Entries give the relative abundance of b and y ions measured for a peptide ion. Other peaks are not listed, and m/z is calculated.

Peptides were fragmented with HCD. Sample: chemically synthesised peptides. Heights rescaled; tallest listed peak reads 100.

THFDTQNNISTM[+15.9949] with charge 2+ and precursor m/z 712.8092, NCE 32
<peaks>
166.0532 / 100 [y1]
267.1009 / 62 [y2]
958.4013 / 46 [b8]
239.1139 / 32 [b2]
354.1329 / 28 [y3]
1071.4854 / 28 [b9]
386.1823 / 18 [b3]
730.3155 / 17 [b6]
844.3584 / 17 [b7]
501.2092 / 16 [b4]
602.2569 / 11 [b5]
479.7043 / 10 [b8^2]
1158.5175 / 7 [b10]
467.2170 / 4 [y4]
536.2463 / 3 [b9^2]
422.6828 / 2 [b7^2]
695.3029 / 2 [y6]
924.4091 / 2 [y8]
365.6614 / 1 [b6^2]
581.2599 / 1 [y5]
1259.5651 / 1 [b11]
</peaks>

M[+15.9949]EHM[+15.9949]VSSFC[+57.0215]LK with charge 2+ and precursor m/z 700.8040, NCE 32
<peaks>
562.7650 / 100 [y9^2]
840.4284 / 66 [y7]
741.3600 / 58 [y6]
147.1128 / 43 [y1]
414.1442 / 43 [b3]
260.1969 / 35 [y2]
420.2275 / 34 [y3]
987.4638 / 34 [y8]
561.1796 / 19 [b4]
654.3279 / 19 [y5]
660.2480 / 18 [b5]
1141.4111 / 16 [b9]
981.3805 / 15 [b8]
1124.5227 / 13 [y9]
567.2960 / 11 [y4]
834.3121 / 11 [b7]
747.2800 / 9 [b6]
277.0853 / 7 [b2]
627.2863 / 5 [y10^2]
1254.4952 / 3 [b10]
491.1939 / 2 [b8^2]
571.2092 / 2 [b9^2]
</peaks>

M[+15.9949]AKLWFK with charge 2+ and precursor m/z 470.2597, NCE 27
<peaks>
147.1128 / 100 [y1]
593.3446 / 80 [y4]
294.1812 / 65 [y2]
721.4396 / 56 [y5]
646.3381 / 54 [b5]
793.4066 / 49 [b6]
480.2605 / 40 [y3]
792.4767 / 31 [y6]
219.0798 / 26 [b2]
460.2588 / 25 [b4]
361.2234 / 16 [y5^2]
297.1759 / 11 [y4^2]
347.1747 / 11 [b3]
396.7420 / 9 [y6^2]
323.6727 / 4 [b5^2]
397.2069 / 3 [b6^2]
</peaks>

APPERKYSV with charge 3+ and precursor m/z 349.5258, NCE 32
<peaks>
439.7402 / 100 [y7^2]
878.4730 / 90 [y7]
781.4203 / 36 [y6]
205.1183 / 25 [y2]
118.0863 / 18 [y1]
488.2665 / 17 [y8^2]
652.3777 / 16 [y5]
169.0972 / 13 [b2]
421.7296 / 8 [b7^2]
391.2138 / 5 [y6^2]
496.2766 / 5 [y4]
326.6925 / 3 [y5^2]
</peaks>

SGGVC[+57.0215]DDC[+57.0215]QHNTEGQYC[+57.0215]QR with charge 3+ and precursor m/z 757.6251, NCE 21
<peaks>
985.8624 / 100 [y15^2]
905.8470 / 26 [y14^2]
301.1506 / 24 [b4]
811.3516 / 14 [y6]
202.0822 / 12 [b3]
730.7619 / 11 [b13^2]
848.3336 / 11 [y13^2]
790.8201 / 7 [y12^2]
461.1813 / 6 [b5]
626.2715 / 6 [y4]
666.2406 / 6 [b12^2]
940.3942 / 5 [y7]
463.2082 / 4 [y3]
646.7755 / 4 [y10^2]
823.3019 / 4 [b15^2]
1035.3966 / 4 [y16^2]
1063.9072 / 4 [y17^2]
145.0608 / 3 [b2]
576.2083 / 3 [b6]
615.7167 / 3 [b11^2]
175.1190 / 2 [y1]
710.8047 / 2 [y11^2]
754.3301 / 2 [y5]
904.8336 / 2 [b16^2]
1041.4418 / 2 [y8]
558.6953 / 1 [b10^2]
1155.4847 / 1 [y9]
</peaks>

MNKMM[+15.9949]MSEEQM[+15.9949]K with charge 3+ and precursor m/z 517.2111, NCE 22
<peaks>
709.7928 / 100 [y11^2]
652.7713 / 25 [y10^2]
680.2920 / 16 [y5]
551.2494 / 11 [y4]
767.3240 / 11 [y6]
435.6707 / 7 [b7^2]
246.0907 / 5 [b2]
392.1547 / 5 [b6^2]
652.2615 / 5 [b5]
326.6344 / 4 [b5^2]
500.1920 / 4 [b8^2]
898.3645 / 4 [y7]
384.1656 / 3 [y6^2]
422.2068 / 3 [y3]
702.2603 / 3 [b11^2]
147.1128 / 2 [y1]
449.6859 / 2 [y7^2]
505.2261 / 2 [b4]
564.7133 / 2 [b9^2]
588.7238 / 2 [y9^2]
783.3020 / 2 [b6]
294.1482 / 1 [y2]
523.2036 / 1 [y8^2]
628.7426 / 1 [b10^2]
</peaks>

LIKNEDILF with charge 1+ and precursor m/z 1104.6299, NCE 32
<peaks>
713.3828 / 100 [b6]
826.4669 / 50 [b7]
469.3133 / 40 [b4]
939.5510 / 30 [b8]
878.4618 / 29 [y7]
598.3559 / 22 [b5]
227.1754 / 13 [b2]
</peaks>

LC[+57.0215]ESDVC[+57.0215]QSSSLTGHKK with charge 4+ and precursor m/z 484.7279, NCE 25
<peaks>
616.8062 / 100 [y11^2]
605.2236 / 76 [b5]
472.7616 / 62 [y9^2]
536.7909 / 62 [y10^2]
411.5399 / 34 [y11^3]
704.2920 / 28 [b6]
429.2456 / 18 [y8^2]
274.1220 / 14 [b2]
570.3358 / 11 [y5]
385.7296 / 8 [y7^2]
403.1646 / 8 [b3]
147.1128 / 7 [y1]
770.4519 / 7 [y7]
857.4839 / 7 [y8]
444.5627 / 3 [y12^3]
469.2881 / 3 [y4]
944.5160 / 3 [y9]
666.3405 / 2 [y12^2]
275.2078 / 1 [y2]
</peaks>

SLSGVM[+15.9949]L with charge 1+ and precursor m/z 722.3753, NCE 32
<peaks>
279.1373 / 100 [y2]
345.1768 / 19 [b4]
444.2453 / 19 [b5]
201.1234 / 15 [b2]
378.2057 / 13 [y3]
522.2592 / 13 [y5]
591.2807 / 5 [b6]
288.1554 / 4 [b3]
435.2272 / 4 [y4]
</peaks>

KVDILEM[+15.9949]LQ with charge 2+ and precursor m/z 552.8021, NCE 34
<peaks>
147.0764 / 100 [y1]
845.4437 / 34 [b7]
260.1605 / 30 [y2]
698.4083 / 26 [b6]
569.3657 / 21 [b5]
456.2816 / 19 [b4]
343.1976 / 14 [b3]
958.5278 / 14 [b8]
407.1959 / 9 [y3]
423.2255 / 7 [b7^2]
349.7078 / 4 [b6^2]
228.1707 / 3 [b2]
536.2385 / 2 [y4]
649.3225 / 2 [y5]
285.1865 / 1 [b5^2]
</peaks>

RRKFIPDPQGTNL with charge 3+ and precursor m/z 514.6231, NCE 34
<peaks>
457.2720 / 100 [b7^2]
569.8276 / 17 [b9^2]
913.5366 / 13 [b7]
598.3384 / 12 [b10^2]
705.8837 / 12 [b12^2]
132.1019 / 7 [y1]
505.7983 / 6 [b8^2]
648.8622 / 6 [b11^2]
246.1448 / 5 [y2]
351.2321 / 2 [b5^2]
399.7585 / 1 [b6^2]
701.4569 / 1 [b5]
</peaks>

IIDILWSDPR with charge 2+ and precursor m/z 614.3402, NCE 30
<peaks>
272.1717 / 100 [y2]
1001.5051 / 51 [y8]
342.2024 / 50 [b3]
660.3100 / 34 [y5]
773.3940 / 30 [y6]
455.2864 / 21 [b4]
227.1754 / 18 [b2]
886.4781 / 10 [y7]
474.2307 / 6 [y4]
568.3705 / 5 [b5]
1114.5891 / 4 [y9]
175.1190 / 2 [y1]
387.1987 / 2 [y3]
754.4498 / 2 [b6]
</peaks>

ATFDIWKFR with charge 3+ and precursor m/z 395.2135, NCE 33
<peaks>
636.3616 / 100 [y4]
864.4727 / 54 [y6]
450.2823 / 43 [y3]
749.4457 / 41 [y5]
322.1874 / 24 [y2]
175.1190 / 16 [y1]
173.0921 / 9 [b2]
432.7400 / 9 [y6^2]
375.2265 / 8 [y5^2]
506.2742 / 8 [y7^2]
318.6844 / 7 [y4^2]
556.7980 / 3 [y8^2]
</peaks>

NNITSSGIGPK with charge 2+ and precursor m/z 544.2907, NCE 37
<peaks>
746.4043 / 100 [y8]
229.0931 / 83 [b2]
301.1870 / 71 [y3]
645.3566 / 47 [y7]
859.4883 / 27 [y9]
244.1656 / 26 [y2]
558.3246 / 22 [y6]
342.1772 / 15 [b3]
471.2926 / 14 [y5]
414.2711 / 9 [y4]
147.1128 / 4 [y1]
443.2249 / 1 [b4]
973.5313 / 1 [y10]
</peaks>